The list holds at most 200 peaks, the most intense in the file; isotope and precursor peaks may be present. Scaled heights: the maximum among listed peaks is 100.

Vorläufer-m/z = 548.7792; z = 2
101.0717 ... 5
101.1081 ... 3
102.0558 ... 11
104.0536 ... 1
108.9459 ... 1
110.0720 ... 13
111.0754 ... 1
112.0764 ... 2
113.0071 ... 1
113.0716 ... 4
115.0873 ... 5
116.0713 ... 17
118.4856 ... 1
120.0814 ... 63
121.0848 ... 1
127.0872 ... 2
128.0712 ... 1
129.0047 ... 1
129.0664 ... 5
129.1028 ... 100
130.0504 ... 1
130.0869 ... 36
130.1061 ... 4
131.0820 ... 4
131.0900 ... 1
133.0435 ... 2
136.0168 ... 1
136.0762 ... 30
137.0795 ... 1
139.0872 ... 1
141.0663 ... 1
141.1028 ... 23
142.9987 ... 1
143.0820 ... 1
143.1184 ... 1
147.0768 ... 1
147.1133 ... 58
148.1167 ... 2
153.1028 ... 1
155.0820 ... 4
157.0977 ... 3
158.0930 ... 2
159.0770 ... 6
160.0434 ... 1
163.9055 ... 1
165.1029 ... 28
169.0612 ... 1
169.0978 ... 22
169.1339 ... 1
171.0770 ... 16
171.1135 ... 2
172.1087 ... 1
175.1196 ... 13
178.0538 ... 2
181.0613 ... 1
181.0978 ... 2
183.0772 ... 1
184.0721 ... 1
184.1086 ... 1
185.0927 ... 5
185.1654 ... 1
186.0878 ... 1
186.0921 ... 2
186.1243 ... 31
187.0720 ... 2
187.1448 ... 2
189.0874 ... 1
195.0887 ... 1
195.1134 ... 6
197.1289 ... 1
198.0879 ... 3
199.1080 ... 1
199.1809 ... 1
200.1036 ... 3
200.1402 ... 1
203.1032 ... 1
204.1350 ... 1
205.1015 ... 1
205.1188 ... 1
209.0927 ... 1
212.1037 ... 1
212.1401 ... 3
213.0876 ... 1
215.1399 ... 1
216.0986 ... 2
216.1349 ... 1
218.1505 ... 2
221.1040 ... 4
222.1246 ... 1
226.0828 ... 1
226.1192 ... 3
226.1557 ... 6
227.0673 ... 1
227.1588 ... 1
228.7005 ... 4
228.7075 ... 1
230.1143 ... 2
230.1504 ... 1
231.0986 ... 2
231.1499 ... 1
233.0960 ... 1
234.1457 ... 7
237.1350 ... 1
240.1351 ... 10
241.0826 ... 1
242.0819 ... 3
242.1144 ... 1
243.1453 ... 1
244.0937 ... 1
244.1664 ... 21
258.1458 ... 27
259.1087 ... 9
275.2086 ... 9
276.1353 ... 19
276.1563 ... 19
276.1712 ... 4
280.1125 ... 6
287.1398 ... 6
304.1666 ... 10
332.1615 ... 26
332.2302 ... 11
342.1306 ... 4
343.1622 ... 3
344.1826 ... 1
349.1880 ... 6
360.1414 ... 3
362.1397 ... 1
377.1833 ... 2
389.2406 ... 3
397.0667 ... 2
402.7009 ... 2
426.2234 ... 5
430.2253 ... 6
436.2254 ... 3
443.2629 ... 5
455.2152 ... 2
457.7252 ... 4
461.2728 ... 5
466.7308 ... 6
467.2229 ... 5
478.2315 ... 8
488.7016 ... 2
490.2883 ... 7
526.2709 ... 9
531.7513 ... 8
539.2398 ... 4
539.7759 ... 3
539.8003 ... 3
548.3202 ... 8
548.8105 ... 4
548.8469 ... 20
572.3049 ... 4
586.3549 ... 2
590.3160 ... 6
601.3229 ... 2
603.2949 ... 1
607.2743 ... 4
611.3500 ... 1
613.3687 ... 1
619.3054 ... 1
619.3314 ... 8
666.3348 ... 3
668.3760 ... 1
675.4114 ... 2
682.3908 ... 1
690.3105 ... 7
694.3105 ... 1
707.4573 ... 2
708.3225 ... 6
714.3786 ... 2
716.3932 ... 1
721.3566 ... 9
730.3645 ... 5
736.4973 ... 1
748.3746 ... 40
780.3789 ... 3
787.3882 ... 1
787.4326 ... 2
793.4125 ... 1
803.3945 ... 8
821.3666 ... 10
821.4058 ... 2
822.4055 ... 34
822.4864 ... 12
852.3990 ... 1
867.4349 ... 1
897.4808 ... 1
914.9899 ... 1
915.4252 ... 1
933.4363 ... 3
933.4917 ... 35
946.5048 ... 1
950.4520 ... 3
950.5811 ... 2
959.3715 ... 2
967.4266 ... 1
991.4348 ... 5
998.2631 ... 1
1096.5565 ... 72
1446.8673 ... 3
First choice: YK[Carbamidomethyl]EETIEK - 90%
Modified residues: carbamidomethylation on K2 | Molecular formula: C48H77N11O18 | Precursor mass error: -0.9 ppm | Intensity explained: 43% | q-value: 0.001 | Neutral mass: 1095.544 Da
Labelled peaks:
101.1081	K immonium
102.0558	E immonium
129.1028	y1-H2O
130.0869	y1-NH3
130.1061	y1-H2O isotope
131.0900	y1-NH3 isotope
136.0762	Y immonium
137.0795	Y immonium isotope
147.1133	y1
148.1167	y1 isotope
237.1350	y4-NH3 2+
258.1458	y2-H2O
276.1563	y2
332.1615	b2-NH3
342.1306	int. EET-H2O
344.1826	int. ETI
349.1880	b2
360.1414	int. EET
389.2406	y3
478.2315	b3
490.2883	y4
539.7759	prec-H2O 2+
601.3229	y5-H2O
607.2743	b4
619.3314	y5
690.3105	b5-H2O
708.3225	b5
730.3645	y6-H2O
748.3746	y6
793.4125	a6
803.3945	b6-H2O
821.4058	b6
933.4917	y7
950.4520	b7
1096.5565	prec

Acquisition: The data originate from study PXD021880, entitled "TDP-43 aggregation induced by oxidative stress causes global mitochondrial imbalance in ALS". Sample from Mus musculus. The sample was digested using trypsin. The spectra were recorded on Q Exactive HF. Fragment m/z values are singly charged equivalents where a charge could be assigned, and as recorded otherwise.